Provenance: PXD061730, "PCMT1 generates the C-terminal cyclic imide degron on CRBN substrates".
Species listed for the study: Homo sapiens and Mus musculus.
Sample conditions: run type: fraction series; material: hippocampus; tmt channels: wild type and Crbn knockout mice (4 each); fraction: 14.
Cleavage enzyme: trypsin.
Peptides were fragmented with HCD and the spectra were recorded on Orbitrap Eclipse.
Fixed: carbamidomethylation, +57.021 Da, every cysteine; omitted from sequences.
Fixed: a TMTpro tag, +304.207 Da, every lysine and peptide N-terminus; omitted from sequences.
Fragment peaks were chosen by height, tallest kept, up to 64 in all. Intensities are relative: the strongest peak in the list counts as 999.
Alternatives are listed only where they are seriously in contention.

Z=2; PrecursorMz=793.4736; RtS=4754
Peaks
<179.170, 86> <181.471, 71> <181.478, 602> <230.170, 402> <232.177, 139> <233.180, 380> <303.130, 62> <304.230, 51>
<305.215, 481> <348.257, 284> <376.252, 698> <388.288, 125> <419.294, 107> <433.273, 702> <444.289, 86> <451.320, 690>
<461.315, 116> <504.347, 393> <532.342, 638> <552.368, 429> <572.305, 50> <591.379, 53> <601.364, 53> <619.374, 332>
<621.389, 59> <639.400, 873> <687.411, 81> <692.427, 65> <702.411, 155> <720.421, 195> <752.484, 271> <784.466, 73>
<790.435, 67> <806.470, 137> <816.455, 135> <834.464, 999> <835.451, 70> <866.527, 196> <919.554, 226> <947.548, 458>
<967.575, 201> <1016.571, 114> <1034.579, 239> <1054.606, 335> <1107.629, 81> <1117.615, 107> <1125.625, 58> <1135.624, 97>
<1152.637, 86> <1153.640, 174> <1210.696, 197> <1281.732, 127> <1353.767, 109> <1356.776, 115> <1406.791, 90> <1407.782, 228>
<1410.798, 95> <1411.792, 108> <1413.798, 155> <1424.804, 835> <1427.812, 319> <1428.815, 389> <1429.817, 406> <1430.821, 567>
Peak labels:
mz,ion
451.320,y1
552.368,y2
639.400,y3
752.484,y4
866.527,y5
967.575,y6
1054.606,y7
1210.696,y9
376.252,b1
433.273,b2
532.342,b3
619.374,b4
720.421,b5
834.464,b6
947.548,b7
1034.579,b8
1135.624,b9
621.389,y3-H2O
601.364,b4-H2O
702.411,b5-H2O
816.455,b6-H2O
1016.571,b8-H2O
1117.615,b9-H2O
348.257,a1
504.347,a3
591.379,a4
692.427,a5
806.470,a6
919.554,a7
1107.629,a9
784.466,p-H2O++
303.130,int STN
305.215,cleaved tag
First choice: AGVSTNISTK, 0.99
Modifications: only the fixed ones; Elemental formula: C56[13C]14H122N14[15N]4O22; Calculated mass: 1584.9332 Da; Precursor error: -0.4 ppm; Cleavages seen: 9 of 9; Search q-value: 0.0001; Measured neutral mass: 1584.933 Da